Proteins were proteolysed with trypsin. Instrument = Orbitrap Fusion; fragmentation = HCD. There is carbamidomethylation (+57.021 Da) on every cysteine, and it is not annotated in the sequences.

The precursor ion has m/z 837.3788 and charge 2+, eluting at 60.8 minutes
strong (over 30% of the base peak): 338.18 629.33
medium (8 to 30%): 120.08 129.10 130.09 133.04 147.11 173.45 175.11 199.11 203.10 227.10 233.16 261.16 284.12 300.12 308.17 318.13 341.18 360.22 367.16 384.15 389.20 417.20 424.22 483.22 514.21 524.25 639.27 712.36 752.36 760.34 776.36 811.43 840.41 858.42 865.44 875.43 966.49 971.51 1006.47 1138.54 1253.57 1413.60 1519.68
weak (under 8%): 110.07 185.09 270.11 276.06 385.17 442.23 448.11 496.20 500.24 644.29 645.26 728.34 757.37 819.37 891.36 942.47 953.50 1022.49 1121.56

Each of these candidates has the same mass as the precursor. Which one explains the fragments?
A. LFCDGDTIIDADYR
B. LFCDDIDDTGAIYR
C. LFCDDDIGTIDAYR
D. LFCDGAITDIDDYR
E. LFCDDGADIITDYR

Which one? A, LFCDGDTIIDADYR. Matching the b and y ions to the spectrum gives 10 for A, 5 for B, 6 for C, 5 for D and 6 for E.

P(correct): 99%
Peaks accounted for: {"120.08": "F immonium", "133.04": "C(cam) immonium", "233.16": "a2", "261.16": "b2", "338.18": "y2", "424.22": "y7-H2O^2+", "448.11": "int(CDGD)", "524.25": "y4", "639.27": "y5", "752.36": "y6", "865.44": "y7", "966.49": "y8", "1138.54": "y10", "1253.57": "y11", "1413.60": "y12"}
Probable co-eluting peptide: TTDVTGSITLPEGTEM(ox)VMPGDNVK (3+, m/z 836.73): y1 147.11, b2 203.10, b3 318.13, y3 360.22, b4 417.20, y6 629.33, y9 1006.47, y14 1519.68